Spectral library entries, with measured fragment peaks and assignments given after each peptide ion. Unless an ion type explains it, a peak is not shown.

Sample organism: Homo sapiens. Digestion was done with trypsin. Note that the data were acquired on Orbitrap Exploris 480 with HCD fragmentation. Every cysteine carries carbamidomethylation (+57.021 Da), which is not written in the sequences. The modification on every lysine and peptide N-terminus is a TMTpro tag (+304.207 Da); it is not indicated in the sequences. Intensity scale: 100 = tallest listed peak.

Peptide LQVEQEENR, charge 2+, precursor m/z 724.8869
<peaks>
112.087  20 <Imm-R-NH3>;
158.092  24 <y1-NH3>;
175.119  100 <y1>;
272.135  23 <y2-NH3>;
289.161  56 <y2>;
305.214  42 <intact tag>;
390.303  17 <a1>;
418.204  28 <y3>;
418.299  30 <b1>;
546.356  48 <b2>;
645.424  28 <b3>;
658.276  12 <y5-NH3>;
675.305  33 <y5>;
774.471  26 <b4>;
804.348  12 <y6>;
902.527  12 <b5>;
903.414  16 <y7>;
1031.474  23 <y8>
</peaks>
Conf.: very high, 99%

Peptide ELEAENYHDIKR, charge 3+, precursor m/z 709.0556
<peaks>
110.071  50 <Imm-H>;
112.087  13 <Imm-R-NH3>;
136.076  28 <Imm-Y>;
175.119  100 <y1>;
305.214  32 <intact tag>;
360.756  28 <y3^2>;
406.262  18 <a1>;
434.256  60 <b1>;
547.339  25 <b2>;
625.352  16 <y7^2>;
676.383  41 <b3>;
703.333  15 <b9^2>;
720.505  42 <y3>;
725.392  16 <y9^2>;
747.421  23 <b4>;
818.512  12 <y4-NH3>;
835.530  22 <y4>;
846.455  16 <y11^2>;
876.463  27 <b5>;
972.590  26 <y5>;
990.506  27 <b6>;
1135.652  15 <y6>;
1153.569  16 <b7>;
1249.696  19 <y7>;
1378.743  16 <y8>;
1405.657  16 <b9>;
1449.778  22 <y9>;
1578.820  14 <y10>
</peaks>
Conf.: very high, 99%

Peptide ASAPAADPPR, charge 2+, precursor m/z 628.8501
<peaks>
112.087  3 <Imm-R-NH3>;
157.108  1 <y1-H2O>;
158.092  3 <y1-NH3>;
175.119  41 <y1>;
195.113  1 <int PP>;
254.161  1 <y2-H2O>;
255.145  6 <y2-NH3>;
272.171  5 <y2>;
305.214  3 <intact tag>;
348.256  3 <a1>;
351.214  9 <y3-H2O>;
352.198  11 <y3-NH3>;
355.161  3 <int PAAD>;
369.224  100 <y3>;
376.251  8 <b1>;
435.288  1 <a2>;
463.283  10 <b2>;
506.325  4 <a3>;
516.310  2 <b3-H2O>;
534.320  13 <b3>;
702.410  3 <b5>;
773.447  1 <b6>;
888.474  13 <b7>
</peaks>
Conf.: very high, 99%

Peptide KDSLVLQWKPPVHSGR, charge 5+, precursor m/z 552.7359
<peaks>
110.071  15 <Imm-H>;
159.092  52 <Imm-W>;
175.119  15 <y1>;
228.619  7 <y4^2>;
242.150  6 <int LQ>;
305.214  46 <intact tag>;
319.172  9 <y3>;
326.680  15 <y6^2>;
375.206  30 <y7^2>;
426.775  24 <b2^2>;
439.204  4 <y4-NH3>;
456.231  17 <y4>;
470.291  44 <b3^2>;
526.833  100 <b4^2>;
555.299  8 <y5>;
576.367  86 <b5^2>;
591.357  12 <y8^2>;
619.386  7 <int WK>;
632.909  33 <b6^2>;
652.352  40 <y6>;
671.090  5 <b9^3>;
684.396  9 <y9^2>;
696.939  20 <b7^2>;
732.378  10 <y7-NH3>;
739.914  5 <y10-NH3^2>;
747.449  4 <int QWK>;
748.423  4 <y10^2>;
749.405  75 <y7>;
920.552  5 <prec^3>;
922.557  6 <b3-NH3>;
997.610  6 <b9-NH3^2>
</peaks>
Conf.: very high, 99%

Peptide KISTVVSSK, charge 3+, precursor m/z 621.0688
<peaks>
305.214  49 <intact tag>;
369.261  40 <b1^2>;
425.804  13 <b2^2>;
451.320  48 <y1>;
469.319  35 <b3^2>;
519.843  53 <b4^2>;
538.352  39 <y2>;
560.372  16 <b5-H2O^2>;
569.377  51 <b5^2>;
618.912  27 <b6^2>;
625.384  100 <y3>;
662.426  16 <b7^2>;
724.452  62 <y4>;
737.515  16 <b1>;
823.518  17 <y5>;
924.569  14 <y6>;
1011.601  28 <y7>;
1038.678  14 <b4>;
1124.684  20 <y8>;
1137.749  20 <b5>
</peaks>
Conf.: very high, 99%

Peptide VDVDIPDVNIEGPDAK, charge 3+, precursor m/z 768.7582
<peaks>
270.108  6 <int GPD>;
305.214  8 <intact tag>;
312.155  14 <int PDV>;
367.722  6 <y4^2>;
404.283  9 <b1>;
426.198  22 <int PDVN>;
451.320  25 <y1>;
519.310  16 <b2>;
522.357  25 <y2>;
539.282  4 <int PDVNI>;
618.377  7 <b3>;
637.384  13 <y3>;
720.883  13 <y11-H2O^2>;
733.405  100 <b4>;
734.438  9 <y4>;
777.425  4 <y12-H2O^2>;
777.927  5 <y12-NH3^2>;
791.458  27 <y5>;
818.495  9 <a5>;
846.489  64 <b5>;
902.490  6 <y6-H2O>;
920.500  11 <y6>;
1058.569  16 <b7>
</peaks>
Conf.: very high, 99%